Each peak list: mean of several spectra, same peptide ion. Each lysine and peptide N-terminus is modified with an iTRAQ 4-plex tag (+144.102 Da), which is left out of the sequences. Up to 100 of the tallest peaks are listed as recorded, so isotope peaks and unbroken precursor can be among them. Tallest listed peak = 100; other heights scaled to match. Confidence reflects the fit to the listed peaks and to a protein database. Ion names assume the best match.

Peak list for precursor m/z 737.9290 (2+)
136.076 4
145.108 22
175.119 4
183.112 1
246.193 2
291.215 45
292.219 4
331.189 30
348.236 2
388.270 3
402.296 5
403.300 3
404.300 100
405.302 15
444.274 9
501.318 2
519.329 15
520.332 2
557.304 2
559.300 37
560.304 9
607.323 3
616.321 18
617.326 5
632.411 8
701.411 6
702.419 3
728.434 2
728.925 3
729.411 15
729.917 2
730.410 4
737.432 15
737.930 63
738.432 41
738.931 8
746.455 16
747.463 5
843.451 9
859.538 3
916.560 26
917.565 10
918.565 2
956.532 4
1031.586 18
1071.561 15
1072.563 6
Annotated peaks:
145.108 → cleaved tag
291.215 → y1+
292.219 → y1+ isotope
331.189 → b1+
404.300 → y2+
405.302 → y2+ isotope
444.274 → b2+
501.318 → y3-H2O+
519.329 → y3+
520.332 → y3+ isotope
559.300 → b3+
560.304 → b3+ isotope
616.321 → b4+
617.326 → b4+ isotope
632.411 → y4+
701.411 → a5+
702.419 → a5+ isotope
728.925 → precursor-H2O++
729.411 → b5+
730.410 → b5+ isotope
737.930 → precursor++
738.432 → precursor++ isotope
738.931 → precursor++ 2nd isotope
746.455 → y5+
747.463 → y5+ isotope
843.451 → b6+
859.538 → y6+
916.560 → y7+
917.565 → y7+ isotope
918.565 → y7+ 2nd isotope
956.532 → b7+
1031.586 → y8+
1071.561 → b8+
1072.563 → b8+ isotope
Proposed peptide: WIDGINLDIK
How sure: firm, 99%
Could also be: none found
PTMs: only the fixed ones

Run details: The biological material was derived from Plasmodium falciparum. Fragmentation: HCD.